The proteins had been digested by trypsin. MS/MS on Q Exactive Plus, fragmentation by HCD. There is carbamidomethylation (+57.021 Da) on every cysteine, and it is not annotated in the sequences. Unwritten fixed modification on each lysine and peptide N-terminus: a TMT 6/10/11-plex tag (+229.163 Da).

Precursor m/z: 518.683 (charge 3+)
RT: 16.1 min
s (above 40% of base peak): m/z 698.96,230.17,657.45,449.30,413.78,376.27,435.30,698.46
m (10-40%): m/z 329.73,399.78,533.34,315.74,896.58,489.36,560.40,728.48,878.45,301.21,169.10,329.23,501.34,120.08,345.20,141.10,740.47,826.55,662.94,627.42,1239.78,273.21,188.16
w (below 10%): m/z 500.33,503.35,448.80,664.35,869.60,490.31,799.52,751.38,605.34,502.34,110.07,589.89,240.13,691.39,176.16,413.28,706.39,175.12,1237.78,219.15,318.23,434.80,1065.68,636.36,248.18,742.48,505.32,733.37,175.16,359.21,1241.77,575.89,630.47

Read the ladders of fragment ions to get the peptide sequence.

Precursor (3+) at m/z 518.683: neutral mass 1553.027 Da.

We read the y series from the C-terminus, starting from water plus a proton (19.018):
y1 376.27: +357.25 = K(+229.16)
y2 489.36: +113.09 = L/I
y3 560.40: +71.04 = A
y4 657.45: +97.05 = P
y5 728.48: +71.03 = A
y6 799.52: +71.04 = A
y7 896.58: +97.06 = P
Between the last y ion and the whole peptide (MH+): 657.45 = possibly A + K(+229.16), after taking off the terminal +229.16 (order not shown)

Take a proton (1.007) as the start and read the b series from the N-terminus:
b1 301.21: +300.20 = A with the terminal +229.16
b(n) 826.55: +525.34 = residues left unassigned
b(n) 1065.68: +239.13 = residues left unassigned
From the final b ion to the whole peptide (MH+ minus water): 470.34 = possibly K(+229.16) + L/I (order not shown)

Joining the ladders at b 301.21 and y 896.58: 357.25 = K(+229.16)

For the matched peptide, AKPAAPAIK, the calculated mass is 1553.027 Da. The ladders do not distinguish L from I.

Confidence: 99%
Labelled peaks: 230.17 (cleaved tag), 657.45 (y4), 449.30 (b5 2+), 413.78 (b4 2+), 376.27 (y1), 329.73 (b2 2+), 533.34 (b7 2+), 896.58 (y7), 489.36 (y2), 560.40 (y3), 728.48 (y5), 301.21 (b1), 169.10 (PA internal), 329.23 (y4 2+), 141.10 (PA-CO internal), 826.55 (b4), 627.42 (y8 2+), 273.21 (a1), 799.52 (y6), 589.89 (b8 2+), 240.13 (PAA internal), 1065.68 (b7), 630.47 (a2)